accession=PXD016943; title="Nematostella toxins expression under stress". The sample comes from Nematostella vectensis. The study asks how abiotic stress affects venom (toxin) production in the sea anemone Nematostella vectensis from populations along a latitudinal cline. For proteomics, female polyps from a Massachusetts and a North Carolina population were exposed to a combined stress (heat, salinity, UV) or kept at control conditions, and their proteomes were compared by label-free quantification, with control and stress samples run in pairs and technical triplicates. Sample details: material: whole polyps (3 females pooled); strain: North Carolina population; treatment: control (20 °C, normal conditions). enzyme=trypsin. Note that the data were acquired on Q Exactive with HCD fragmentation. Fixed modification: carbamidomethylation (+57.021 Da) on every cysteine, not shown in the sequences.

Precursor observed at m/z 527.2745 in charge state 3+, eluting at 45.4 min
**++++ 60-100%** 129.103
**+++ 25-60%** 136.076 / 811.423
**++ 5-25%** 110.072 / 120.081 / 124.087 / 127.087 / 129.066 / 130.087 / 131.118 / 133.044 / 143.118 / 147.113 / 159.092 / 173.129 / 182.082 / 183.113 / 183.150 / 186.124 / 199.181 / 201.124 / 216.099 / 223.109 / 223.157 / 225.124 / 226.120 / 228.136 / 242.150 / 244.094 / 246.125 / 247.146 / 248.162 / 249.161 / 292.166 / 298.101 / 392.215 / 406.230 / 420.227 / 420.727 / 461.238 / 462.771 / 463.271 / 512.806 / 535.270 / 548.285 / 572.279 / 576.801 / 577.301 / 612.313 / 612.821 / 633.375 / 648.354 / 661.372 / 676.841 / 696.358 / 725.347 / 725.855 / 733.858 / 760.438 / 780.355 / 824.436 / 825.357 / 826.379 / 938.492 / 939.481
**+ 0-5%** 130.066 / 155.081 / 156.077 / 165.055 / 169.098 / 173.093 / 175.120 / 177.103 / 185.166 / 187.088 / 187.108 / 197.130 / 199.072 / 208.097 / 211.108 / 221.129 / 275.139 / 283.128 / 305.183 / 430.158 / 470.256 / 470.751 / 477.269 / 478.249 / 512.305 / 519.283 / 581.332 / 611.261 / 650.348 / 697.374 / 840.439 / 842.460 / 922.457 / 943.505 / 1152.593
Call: INEADVNKDGYLTK 0.99
Molecular formula: C68H110N18O25
Mass error: +8.0 ppm
Bond coverage: 11 of 13
Protein match: Reticulocalbin-3 (NEMVEDRAFT_v1g174458, A7SUH8)
Position in protein: 291-304
Protein's organism: Nematostella vectensis
Residues the ladder does not order: G10-L12
What each peak is: 129.103 = y1-18, 130.087 = y1-17, 136.076 = Imm-Y, 147.113 = y1, 211.108 = b2-17, 228.136 = b2, 248.162 = y2, 430.158 = internal NEAD, 461.238 = y8-17(2+), 519.283 = y9(2+), 576.801 = y10(2+), 577.301 = y10(2+) isotope, 581.332 = y5, 612.313 = y11(2+), 676.841 = y12(2+), 696.358 = y6, 725.347 = y13-17(2+), 725.855 = y13-17(2+) isotope, 733.858 = y13(2+), 824.436 = y7, 938.492 = y8, 1152.593 = y10